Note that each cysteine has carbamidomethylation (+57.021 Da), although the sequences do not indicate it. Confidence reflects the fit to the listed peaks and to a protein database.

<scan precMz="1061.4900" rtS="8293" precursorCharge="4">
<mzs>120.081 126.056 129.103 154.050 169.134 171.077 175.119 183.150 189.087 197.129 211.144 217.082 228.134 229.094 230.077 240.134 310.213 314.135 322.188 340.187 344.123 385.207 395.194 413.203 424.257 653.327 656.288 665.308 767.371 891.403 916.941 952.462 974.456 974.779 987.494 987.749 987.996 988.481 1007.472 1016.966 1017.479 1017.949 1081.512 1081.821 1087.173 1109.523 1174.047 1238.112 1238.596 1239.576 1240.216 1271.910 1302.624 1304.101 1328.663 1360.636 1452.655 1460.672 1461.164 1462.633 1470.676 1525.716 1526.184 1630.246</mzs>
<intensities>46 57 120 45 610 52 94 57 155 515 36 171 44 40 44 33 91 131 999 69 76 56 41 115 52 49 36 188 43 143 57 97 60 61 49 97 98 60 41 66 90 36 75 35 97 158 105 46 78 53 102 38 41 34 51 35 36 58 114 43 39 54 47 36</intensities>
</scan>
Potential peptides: {"SEPVINNDNPLESNDEKEGQEATCSRPQIVPEPMDFR isolated at M+1": "80%"}
Peak labels: {"F immonium": 120.08, "PV-CO internal": 169.13, "y_1+": 175.12, "PL-CO internal": 183.15, "a_2+": 189.09, "PV internal": 197.13, "PL internal": 211.14, "b_2+": 217.08, "IN internal": 228.13, "NN internal": 229.09, "ND internal": 230.08, "PVI internal": 310.21, "b_3+": 314.14, "y_2+": 322.19, "PLE internal": 340.19, "NND internal": 344.12, "a_4+": 385.21, "b_4-H2O+": 395.19, "b_4+": 413.20, "PVIN internal": 424.26, "PVINND internal": 653.33, "PLESND internal": 656.29, "y_5+": 665.31, "y_7+": 891.40, "y_15++": 916.94, "y_16++": 952.46, "y_28+++": 1087.17, "y_19++": 1109.52, "y_20++": 1174.05, "y_22++": 1302.62, "y_11+": 1328.66, "y_25++": 1460.67, "y_25++ 13C": 1461.16, "y_28++": 1630.25}

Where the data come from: The sample comes from Homo sapiens. Sample conditions: material: peripheral blood mononuclear cells; treatment: inflammatory stimulation plus dexamethasone; extract: nuclear proteins; method: Q Exactive LC-MS/MS. The digesting enzyme was trypsin. Fragmentation by HCD.